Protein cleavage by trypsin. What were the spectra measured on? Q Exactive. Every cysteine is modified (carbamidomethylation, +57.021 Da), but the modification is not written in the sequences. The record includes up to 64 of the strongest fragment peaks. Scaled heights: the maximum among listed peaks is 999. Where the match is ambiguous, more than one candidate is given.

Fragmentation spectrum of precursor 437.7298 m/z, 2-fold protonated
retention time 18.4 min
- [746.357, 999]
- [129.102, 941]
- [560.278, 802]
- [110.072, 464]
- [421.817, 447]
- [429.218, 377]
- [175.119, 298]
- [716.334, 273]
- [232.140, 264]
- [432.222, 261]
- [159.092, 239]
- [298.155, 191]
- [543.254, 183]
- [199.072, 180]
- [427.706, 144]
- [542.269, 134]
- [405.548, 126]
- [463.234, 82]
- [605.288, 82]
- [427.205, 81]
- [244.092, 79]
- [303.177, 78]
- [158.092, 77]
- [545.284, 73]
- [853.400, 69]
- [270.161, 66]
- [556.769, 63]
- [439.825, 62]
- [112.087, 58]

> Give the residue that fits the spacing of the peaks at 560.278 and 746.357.
It works out to 186.079, which fits tryptophan (W) (residue mass 186.079).

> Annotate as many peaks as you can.
| m/z | ion |
|---|---|
| 112.087 | immonium R-NH3 |
| 158.092 | y1-NH3 |
| 159.092 | immonium W |
| 175.119 | y1 |
| 232.140 | y2 |
| 298.155 | b2-NH3 |
| 429.218 | p-NH3++ |
| 432.222 | y4 |
| 542.269 | y5-H2O |
| 543.254 | y5-NH3 |
| 560.278 | y5 |
| 746.357 | y6 |

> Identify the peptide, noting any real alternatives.
KWQAEGR (0.99)

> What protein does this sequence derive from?
60S ribosomal protein L10, putative (BN1205_082480, B9PTX0), residues 183 to 189.

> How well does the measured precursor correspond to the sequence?
Calculation gives m/z 437.7301, hence an error of -0.7 ppm.

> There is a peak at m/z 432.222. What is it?
The signal at m/z 432.222 is annotated y4: the last 4 residues (AEGR), charge 1+.